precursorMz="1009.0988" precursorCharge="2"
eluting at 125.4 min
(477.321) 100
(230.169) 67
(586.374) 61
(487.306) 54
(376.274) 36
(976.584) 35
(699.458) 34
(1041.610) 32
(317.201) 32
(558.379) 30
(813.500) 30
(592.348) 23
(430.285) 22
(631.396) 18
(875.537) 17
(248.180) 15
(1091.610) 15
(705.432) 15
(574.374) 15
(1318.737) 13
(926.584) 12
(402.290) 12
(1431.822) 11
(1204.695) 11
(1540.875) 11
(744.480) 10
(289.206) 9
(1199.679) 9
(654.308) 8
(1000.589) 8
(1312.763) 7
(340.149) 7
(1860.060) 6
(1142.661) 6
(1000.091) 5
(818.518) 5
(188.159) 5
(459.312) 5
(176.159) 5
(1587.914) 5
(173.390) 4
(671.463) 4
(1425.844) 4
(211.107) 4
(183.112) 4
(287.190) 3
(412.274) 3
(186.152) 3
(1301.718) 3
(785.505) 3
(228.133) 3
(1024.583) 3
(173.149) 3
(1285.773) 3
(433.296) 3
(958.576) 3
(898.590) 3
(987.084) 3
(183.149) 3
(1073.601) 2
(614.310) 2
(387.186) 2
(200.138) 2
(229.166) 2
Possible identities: {"(+229.16)-SLGVLNLDTGLLDTK(+229.16)": "99%"}
Elemental formula: C84[13C]8H159N19[15N]2O28 | Monoisotopic mass: 2016.1873 Da | Precursor error: -2.1 ppm | Share of listed intensity explained: 86% | Backbone bonds with an ion: 14 of 14 | From protein: Protein 4.1 homolog (cora, Q9V8R9) | Protein positions: 915-929 | Protein's organism: Drosophila melanogaster | Measured neutral mass: 2016.183 Da | Residues the ladder does not order: none
Fragment annotation:
(477.321) 100 y2
(230.169) 67 whole tag
(586.374) 61 b4
(487.306) 54 b3
(376.274) 36 y1
(976.584) 35 y7
(699.458) 34 b5
(1041.610) 32 b8
(317.201) 32 b1
(558.379) 30 a4
(813.500) 30 b6
(592.348) 23 y3
(430.285) 22 b2
(631.396) 18 unknown
(875.537) 17 y6
(248.180) 15 unknown
(1091.610) 15 y8
(705.432) 15 y4
(574.374) 15 unknown
(1318.737) 13 y10
(926.584) 12 b7
(402.290) 12 a2
(1431.822) 11 y11
(1204.695) 11 y9
(1540.875) 11 b13
(744.480) 10 unknown
(289.206) 9 a1
(1199.679) 9 b10
(654.308) 8 unknown
(1000.589) 8 precursor-NH3²⁺
(1312.763) 7 b11
(340.149) 7 unknown
(1860.060) 6 unknown
(1142.661) 6 b9
(1000.091) 5 precursor-H2O²⁺
(818.518) 5 y5
(188.159) 5 unknown
(459.312) 5 a3
(176.159) 5 unknown
(1587.914) 5 y13
(173.390) 4 unknown
(671.463) 4 a5
(1425.844) 4 b12
(211.107) 4 unknown
(183.112) 4 unknown
(287.190) 3 unknown
(412.274) 3 b2-H2O
(186.152) 3 unknown
(1301.718) 3 y10-NH3
(785.505) 3 a6
(228.133) 3 internal LN
(1024.583) 3 b8-NH3
(173.149) 3 unknown
(1285.773) 3 unknown
(433.296) 3 unknown
(958.576) 3 y7-H2O
(898.590) 3 a7
(987.084) 3 unknown
(183.149) 3 unknown
(1073.601) 2 y8-H2O
(614.310) 2 unknown
(387.186) 2 internal LDTG
(200.138) 2 internal LN-CO
(229.166) 2 unknown

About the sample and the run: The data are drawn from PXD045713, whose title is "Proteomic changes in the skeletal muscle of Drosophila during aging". Sample: Drosophila melanogaster. Conditions of this sample: run type: fraction series; strain: w1118; material: thorax (skeletal muscle), male; mixed conditions: age 1 week and 8 weeks; fraction: 4. For digestion, trypsin was used. Fragmentation was carried out by HCD, with Orbitrap Fusion as the instrument.